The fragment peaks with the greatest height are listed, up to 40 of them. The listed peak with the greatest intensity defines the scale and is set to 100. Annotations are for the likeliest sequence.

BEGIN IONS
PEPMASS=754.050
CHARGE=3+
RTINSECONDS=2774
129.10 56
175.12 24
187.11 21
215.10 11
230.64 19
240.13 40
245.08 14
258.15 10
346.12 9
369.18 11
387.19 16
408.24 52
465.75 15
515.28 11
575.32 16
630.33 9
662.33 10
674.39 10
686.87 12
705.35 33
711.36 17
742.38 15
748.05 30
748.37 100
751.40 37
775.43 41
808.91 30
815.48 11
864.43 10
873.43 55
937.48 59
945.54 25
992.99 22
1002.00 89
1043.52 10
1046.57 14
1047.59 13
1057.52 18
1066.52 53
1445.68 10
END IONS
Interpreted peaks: 175.12: y1 +R | 230.64: y3++ +RE | 815.48: y6 +LIE | 408.24: y6++ | 465.75: y7++ +D | 630.33: y10++ +SLE | 686.87: y11++ +I | 751.40: y12++ +E | 808.91: y13++ +D | 873.43: y14++ +E | 937.48: y15++ +K | 1002.00: y16++ +E | 1066.52: y17++ +E | 711.36: y17+++ | 258.15: b2 +KE | 387.19: b3 +E | 515.28: b4 +K | 1445.68: b12 | 1043.52: b17++ | 864.43: y14-H2O++ | 992.99: y16-H2O++ | 1057.52: y17-H2O++ | 240.13: b2-H2O | 369.18: b3-H2O | 748.05: parent-H2O+++ | 748.37: parent-NH3+++ | 245.08: int ED
Best match: KEEKEDEISLEDLIERER 0.99
Elemental formula: C94H158N26O38; Cleavages seen: 12 of 17; Neutral mass: 2259.128 Da

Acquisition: Material from Homo sapiens was analysed. Proteolysis was carried out with trypsin. Fragmentation: HCD.